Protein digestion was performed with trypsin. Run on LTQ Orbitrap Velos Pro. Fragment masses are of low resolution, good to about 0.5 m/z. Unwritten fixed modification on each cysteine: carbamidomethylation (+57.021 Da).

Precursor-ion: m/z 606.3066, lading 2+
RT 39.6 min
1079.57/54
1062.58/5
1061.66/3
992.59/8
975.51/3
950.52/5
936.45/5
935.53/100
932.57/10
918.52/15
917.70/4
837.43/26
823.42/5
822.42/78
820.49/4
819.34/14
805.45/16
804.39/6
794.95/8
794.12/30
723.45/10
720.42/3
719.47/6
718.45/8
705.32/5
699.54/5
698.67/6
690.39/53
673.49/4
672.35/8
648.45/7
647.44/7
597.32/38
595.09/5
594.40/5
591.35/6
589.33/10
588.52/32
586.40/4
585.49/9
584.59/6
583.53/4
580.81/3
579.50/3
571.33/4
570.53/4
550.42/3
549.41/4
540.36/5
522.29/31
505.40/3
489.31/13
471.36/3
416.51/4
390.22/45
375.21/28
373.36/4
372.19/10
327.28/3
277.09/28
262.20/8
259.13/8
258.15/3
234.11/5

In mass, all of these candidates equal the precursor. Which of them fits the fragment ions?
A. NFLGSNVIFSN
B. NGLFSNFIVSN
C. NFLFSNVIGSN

C = NFLFSNVIGSN.

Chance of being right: 99%
Peak identities: {"b8": 935.53, "b7": 822.42, "b10": 1079.57, "y7": 690.39, "y4": 390.22, "parent-H2O++": 597.32, "b4": 522.29, "y3": 277.09, "b3": 375.21, "y8": 837.43, "b7-NH3": 805.45, "b8-NH3": 918.52, "y8-H2O": 819.34, "y5": 489.31, "y4-H2O": 372.19, "y9-H2O": 932.57, "b6": 723.45, "b9": 992.59, "y3-H2O": 259.13, "b2": 262.20, "y7-H2O": 672.35, "b5-H2O": 591.35, "b7-H2O": 804.39, "b8 13C": 936.45, "y9": 950.52, "a2": 234.11, "b6-H2O": 705.32, "b7 13C": 823.42, "b10-NH3": 1062.58, "y7-H2O 13C": 673.49, "y4-H2O 13C": 373.36, "b10-H2O": 1061.66, "b4-NH3": 505.40, "y5-H2O": 471.36, "b9-NH3": 975.51}